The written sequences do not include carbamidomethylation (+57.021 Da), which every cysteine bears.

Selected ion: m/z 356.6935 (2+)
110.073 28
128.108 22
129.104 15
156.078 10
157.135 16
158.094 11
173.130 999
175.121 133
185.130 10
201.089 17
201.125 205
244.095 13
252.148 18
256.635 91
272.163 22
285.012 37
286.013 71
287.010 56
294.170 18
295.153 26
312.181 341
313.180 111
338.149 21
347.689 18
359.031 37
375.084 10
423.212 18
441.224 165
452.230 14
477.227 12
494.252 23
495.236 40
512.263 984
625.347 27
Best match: SLAEHR
Certainty: 0.99
Modified residues: none | Elemental formula: C29H49N11O10 | Cleavages seen: 5 of 5 | Neutral mass: 711.372 Da | Residues whose order the peaks leave open: none
Ions assigned: {"110.07": "immonium H", "157.14": "internal LA-CO", "158.09": "y1-NH3", "173.13": "a2", "175.12": "y1", "185.13": "internal LA", "201.09": "internal AE", "201.13": "b2", "256.64": "y4++", "272.16": "b3", "294.17": "y2-H2O", "295.15": "y2-NH3", "312.18": "y2", "313.18": "y5++", "338.15": "internal AEH", "347.69": "prec-H2O++", "423.21": "y3-H2O", "441.22": "y3", "494.25": "y4-H2O", "495.24": "y4-NH3", "512.26": "y4", "625.35": "y5"}

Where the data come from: The sample originates from Homo sapiens. The fragmentation method was HCD.